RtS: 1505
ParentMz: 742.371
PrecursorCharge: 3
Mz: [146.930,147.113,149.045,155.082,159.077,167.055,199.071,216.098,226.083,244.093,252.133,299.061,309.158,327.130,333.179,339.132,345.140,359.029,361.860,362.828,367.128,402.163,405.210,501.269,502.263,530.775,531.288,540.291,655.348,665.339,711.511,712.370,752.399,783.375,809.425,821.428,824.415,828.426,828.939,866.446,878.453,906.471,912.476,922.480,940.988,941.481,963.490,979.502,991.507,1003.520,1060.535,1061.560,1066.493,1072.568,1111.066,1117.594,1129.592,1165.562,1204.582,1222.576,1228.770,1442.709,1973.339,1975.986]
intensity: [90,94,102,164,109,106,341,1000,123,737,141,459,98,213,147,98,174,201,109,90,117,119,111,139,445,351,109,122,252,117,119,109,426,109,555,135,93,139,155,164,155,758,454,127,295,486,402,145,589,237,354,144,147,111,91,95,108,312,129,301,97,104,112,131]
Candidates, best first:
1. [+57.0215]-GETGPAGRPGEVGPPGPPGPAGEK: uncertain
2. GE[+57.0215]TGPAGRPGEVGPPGPPGPAGEK: outside chance
Too few site-determining ions to place the modification firmly.
Precursor neutral mass: 2224.091 Da
Assigned peaks for the leading candidate: y1 (147.113) | y3 (333.179) | y5 (501.269) | y7 (655.348) | y8 (752.399) | y9 (809.425) | y9++ (405.210) | y10 (906.471) | y11 (1003.520) | y11++ (502.263) | y12 (1060.535) | y12++ (530.775) | y16 (1442.709) | y18++ (828.426) | y20++ (912.476) | y21++ (940.988) | y22++ (991.507) | b2 (244.093) | b3 (345.140) | b4 (402.163) | b8 (783.375) | b11 (1066.493) | b12 (1165.562) | b13 (1222.576) | b2-H2O (226.083) | b3-H2O (327.130) | b13-H2O (1204.582) | a2 (216.098) | int(GP) (155.082) | int(TG) (159.077) | int(GPP) (252.133) | int(GPPG) (309.158)

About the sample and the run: Organism: Mus musculus. Peptides were produced with trypsin as the protease. Instrument: Q Exactive (fragmentation by HCD).